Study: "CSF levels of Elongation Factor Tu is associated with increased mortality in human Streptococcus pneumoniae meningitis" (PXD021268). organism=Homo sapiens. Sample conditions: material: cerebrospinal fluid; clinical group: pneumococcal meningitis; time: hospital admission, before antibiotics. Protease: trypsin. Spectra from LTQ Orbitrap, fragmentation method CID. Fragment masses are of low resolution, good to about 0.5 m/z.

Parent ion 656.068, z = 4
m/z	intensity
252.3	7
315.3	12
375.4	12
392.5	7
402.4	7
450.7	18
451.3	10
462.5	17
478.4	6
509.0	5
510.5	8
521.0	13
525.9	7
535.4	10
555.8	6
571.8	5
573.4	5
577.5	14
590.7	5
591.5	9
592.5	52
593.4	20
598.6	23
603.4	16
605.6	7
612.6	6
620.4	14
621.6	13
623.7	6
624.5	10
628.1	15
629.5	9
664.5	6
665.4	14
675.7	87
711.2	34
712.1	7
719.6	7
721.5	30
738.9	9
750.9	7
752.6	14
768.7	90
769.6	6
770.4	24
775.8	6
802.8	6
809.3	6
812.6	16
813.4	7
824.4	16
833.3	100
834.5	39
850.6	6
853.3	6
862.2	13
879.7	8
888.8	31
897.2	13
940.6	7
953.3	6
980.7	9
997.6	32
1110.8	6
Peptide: (cam)-QKPDGVFQEDAPVIHQEMIGGLR
Estimated confidence: long shot
Alternatives: QKPD(cam)GVFQEDAPVIHQEMIGGLR, long shot; QK(cam)PDGVFQEDAPVIHQEMIGGLR, long shot
The peaks do not settle the modification site.
Neutral mass: 2620.243 Da
Assignments, taking the likeliest candidate:
252.3	7	?
315.3	12	?
375.4	12	?
392.5	7	?
402.4	7	?
450.7	18	y12+++
451.3	10	?
462.5	17	?
478.4	6	?
509.0	5	?
510.5	8	?
521.0	13	y9++
525.9	7	?
535.4	10	?
555.8	6	?
571.8	5	?
573.4	5	?
577.5	14	y10++
590.7	5	?
591.5	9	?
592.5	52	?
593.4	20	?
598.6	23	y16+++
603.4	16	?
605.6	7	?
612.6	6	?
620.4	14	?
621.6	13	?
623.7	6	?
624.5	10	?
628.1	15	?
629.5	9	?
664.5	6	?
665.4	14	b6-NH3
675.7	87	y12++
711.2	34	y13++
712.1	7	?
719.6	7	?
721.5	30	?
738.9	9	?
750.9	7	?
752.6	14	?
768.7	90	y14++
769.6	6	?
770.4	24	y21+++
775.8	6	?
802.8	6	?
809.3	6	?
812.6	16	?
813.4	7	?
824.4	16	?
833.3	100	y15++
834.5	39	?
850.6	6	?
853.3	6	?
862.2	13	?
879.7	8	?
888.8	31	?
897.2	13	y16++
940.6	7	?
953.3	6	?
980.7	9	?
997.6	32	?
1110.8	6	b19++